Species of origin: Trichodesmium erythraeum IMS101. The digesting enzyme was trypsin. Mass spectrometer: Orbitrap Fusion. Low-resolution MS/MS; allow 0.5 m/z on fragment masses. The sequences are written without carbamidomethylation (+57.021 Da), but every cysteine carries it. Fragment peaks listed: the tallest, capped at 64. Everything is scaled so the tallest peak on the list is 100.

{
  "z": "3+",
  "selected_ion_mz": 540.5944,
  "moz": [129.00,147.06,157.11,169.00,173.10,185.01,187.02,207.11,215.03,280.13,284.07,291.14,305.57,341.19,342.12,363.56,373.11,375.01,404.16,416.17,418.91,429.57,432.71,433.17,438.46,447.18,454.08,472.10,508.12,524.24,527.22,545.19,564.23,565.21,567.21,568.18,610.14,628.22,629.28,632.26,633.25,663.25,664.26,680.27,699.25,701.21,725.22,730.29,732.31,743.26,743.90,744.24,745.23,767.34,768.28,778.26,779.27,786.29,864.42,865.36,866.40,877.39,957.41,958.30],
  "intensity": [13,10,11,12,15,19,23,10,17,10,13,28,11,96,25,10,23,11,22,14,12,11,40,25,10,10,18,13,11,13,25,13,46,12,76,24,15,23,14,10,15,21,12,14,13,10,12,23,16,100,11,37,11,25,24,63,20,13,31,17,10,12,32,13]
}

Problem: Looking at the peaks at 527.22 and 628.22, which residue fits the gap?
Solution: The spacing comes out at 101.00. That corresponds to threonine (T), residue mass 101.05.

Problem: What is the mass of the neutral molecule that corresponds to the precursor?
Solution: 1618.761 Da, which is the difference m/z − 1.00728 multiplied by 3.

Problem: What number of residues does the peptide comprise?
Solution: The peptide is 15 residues long.

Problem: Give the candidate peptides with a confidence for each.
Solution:
1. DRTPGTDVDVCLSGK, probability 99%

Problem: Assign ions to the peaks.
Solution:
* 129.00 = y1-H2O
* 147.06 = y1
* 187.02 = y2-NH3 or b3^2
* 291.14 = y3
* 373.11 = b3
* 404.16 = y4
* 527.22 = b5
* 564.23 = y5
* 565.21 = y5 isotope
* 628.22 = b6
* 663.25 = y6
* 725.22 = b7-H2O
* 743.26 = b7
* 778.26 = y7
* 779.27 = y7 isotope
* 877.39 = y8
* 957.41 = b9
* 958.30 = b9 isotope

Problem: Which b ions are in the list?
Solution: b3, b5, b6, b7 and b9.

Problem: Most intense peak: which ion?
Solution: m/z 743.26 is b7: the first 7 residues (DRTPGTD), charge 1+.

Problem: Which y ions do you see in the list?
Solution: y1, y3, y4, y5, y6, y7 and y8.

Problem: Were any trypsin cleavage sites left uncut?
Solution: Missed cleavage count: 1; located after R2.